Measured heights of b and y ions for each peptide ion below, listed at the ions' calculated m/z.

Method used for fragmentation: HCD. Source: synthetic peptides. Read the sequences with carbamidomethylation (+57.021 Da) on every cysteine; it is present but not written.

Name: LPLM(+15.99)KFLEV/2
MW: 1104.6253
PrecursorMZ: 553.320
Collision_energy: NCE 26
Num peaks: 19
118.086 5 y1
211.144 10 b2
247.129 5 y2
324.228 2 b3
360.213 1 y3
373.717 1 b6²⁺
430.259 1 b7²⁺
448.252 4 y7²⁺
471.264 2 b4
494.780 18 b8²⁺
496.778 100 y8²⁺
599.359 2 b5
635.376 3 y5
746.427 6 b6
782.412 8 y6
859.511 14 b7
895.496 15 y7
988.554 6 b8
992.549 9 y8

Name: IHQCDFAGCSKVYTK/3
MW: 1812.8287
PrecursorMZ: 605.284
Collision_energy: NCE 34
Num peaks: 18
147.113 100 y1
248.160 25 y2
251.150 69 b2
327.637 14 b5²⁺
379.209 14 b3
411.224 27 y3
443.229 11 y7²⁺
471.739 12 y8²⁺
507.258 9 y9²⁺
510.292 14 y4
580.792 15 y10²⁺
654.266 42 b5
718.321 14 y12²⁺
725.419 23 y6
801.335 10 b6
850.880 12 y14²⁺
942.471 37 y8
1013.508 21 y9

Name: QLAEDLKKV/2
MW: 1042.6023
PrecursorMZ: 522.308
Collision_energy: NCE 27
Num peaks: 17
118.086 10 y1
242.150 32 b2
246.181 45 y2
313.187 8 b3
366.219 6 y6²⁺
374.276 12 y3
401.737 23 y7²⁺
442.230 3 b4
458.279 8 y8²⁺
463.769 30 b8²⁺
487.360 20 y4
602.387 20 y5
670.341 5 b6
731.430 22 y6
798.436 5 b7
802.467 100 y7
915.551 11 y8

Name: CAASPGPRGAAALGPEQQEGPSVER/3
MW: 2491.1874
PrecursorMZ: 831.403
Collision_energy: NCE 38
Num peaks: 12
175.119 100 y1
232.075 45 b2
303.112 44 b3
587.315 24 y5
644.336 81 y6
773.379 47 y7
996.468 21 b11
1029.496 18 y9
1067.505 17 b12
1237.611 37 b14
1255.591 18 y11
1567.771 17 y15

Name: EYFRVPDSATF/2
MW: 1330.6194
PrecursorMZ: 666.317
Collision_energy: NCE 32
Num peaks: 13
166.086 100 y1
267.134 79 y2
293.113 12 b2
497.735 6 b8²⁺
596.283 41 b4
637.283 11 y6
695.351 26 b5
892.452 10 y8
907.431 57 b7
994.463 48 b8
1039.521 19 y9
1065.500 78 b9
1166.548 18 b10

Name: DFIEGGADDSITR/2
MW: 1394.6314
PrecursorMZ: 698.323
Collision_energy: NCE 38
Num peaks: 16
175.119 23 y1
263.103 100 b2
276.167 10 y2
376.187 8 b3
389.190 1 y7²⁺
389.251 5 y3
476.283 65 y4
505.229 1 b4
591.310 40 y5
690.309 1 b7
706.337 14 y6
777.374 7 y7
834.395 19 y8
891.417 83 y9
1020.459 59 y10
1133.543 10 y11

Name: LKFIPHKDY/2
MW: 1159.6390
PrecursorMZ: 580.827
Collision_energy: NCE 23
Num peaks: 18
182.081 5 y1
242.186 33 b2
297.108 5 y2
389.255 18 b3
425.203 11 y3
432.776 7 b7²⁺
460.237 2 y7²⁺
490.290 20 b8²⁺
502.339 29 b4
524.285 21 y8²⁺
562.262 7 y4
599.392 2 b5
659.315 100 y5
736.450 7 b6
772.399 17 y6
864.545 6 b7
919.467 76 y7
1047.562 2 y8

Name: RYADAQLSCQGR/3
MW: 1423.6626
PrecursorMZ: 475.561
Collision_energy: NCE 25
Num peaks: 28
175.119 2 y1
180.603 1 y3²⁺
232.140 6 y2
253.622 1 b4²⁺
260.618 5 y4²⁺
289.140 8 b5²⁺
304.134 13 y5²⁺
320.172 1 b2
353.169 9 b6²⁺
360.199 14 y3
360.677 8 y6²⁺
391.209 3 b3
409.711 5 b7²⁺
424.706 1 y7²⁺
453.227 4 b8²⁺
506.236 30 b4
520.230 36 y4
533.243 1 b9²⁺
577.273 35 b5
597.272 1 b10²⁺
607.262 100 y5
625.783 1 b11²⁺
705.331 78 b6
720.346 38 y6
818.416 9 b7
848.404 1 y7
905.448 1 b8
1065.478 1 b9